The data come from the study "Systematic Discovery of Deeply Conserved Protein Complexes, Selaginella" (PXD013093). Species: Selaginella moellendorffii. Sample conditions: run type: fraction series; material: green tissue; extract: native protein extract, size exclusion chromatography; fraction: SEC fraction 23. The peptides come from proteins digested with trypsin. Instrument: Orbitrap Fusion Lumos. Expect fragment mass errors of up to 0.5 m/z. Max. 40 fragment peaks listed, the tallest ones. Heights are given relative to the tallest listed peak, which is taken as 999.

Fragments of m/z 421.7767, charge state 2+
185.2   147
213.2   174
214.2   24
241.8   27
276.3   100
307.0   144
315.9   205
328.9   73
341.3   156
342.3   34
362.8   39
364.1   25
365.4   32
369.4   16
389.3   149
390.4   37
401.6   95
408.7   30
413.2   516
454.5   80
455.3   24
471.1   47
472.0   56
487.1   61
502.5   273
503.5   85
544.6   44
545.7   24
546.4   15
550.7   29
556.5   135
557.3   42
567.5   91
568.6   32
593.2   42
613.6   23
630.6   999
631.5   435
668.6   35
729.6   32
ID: LVQLLTR [confident]
Mods: none | Elemental formula: C38H71N11O10 | Theoretical neutral mass: 841.5385 Da | Error: +0.4 ppm | Intensity explained: 81% | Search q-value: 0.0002 | Precursor neutral mass: 841.539 Da
Explained peaks:
185.2   147 a2
213.2   174 b2
214.2   24 ?
241.8   27 ?
276.3   100 y2
307.0   144 y5-H2O^2
315.9   205 y5^2
328.9   73 ?
341.3   156 b3
342.3   34 ?
362.8   39 ?
364.1   25 ?
365.4   32 y6^2
369.4   16 ?
389.3   149 y3
390.4   37 y3 M+1
401.6   95 ?
408.7   30 ?
413.2   516 parent-H2O^2
454.5   80 b4
455.3   24 b4 M+1
471.1   47 ?
472.0   56 ?
487.1   61 ?
502.5   273 y4
503.5   85 y4 M+1
544.6   44 ?
545.7   24 ?
546.4   15 ?
550.7   29 ?
556.5   135 ?
557.3   42 ?
567.5   91 b5
568.6   32 b5 M+1
593.2   42 ?
613.6   23 y5-NH3
630.6   999 y5
631.5   435 y5 M+1
668.6   35 b6
729.6   32 y6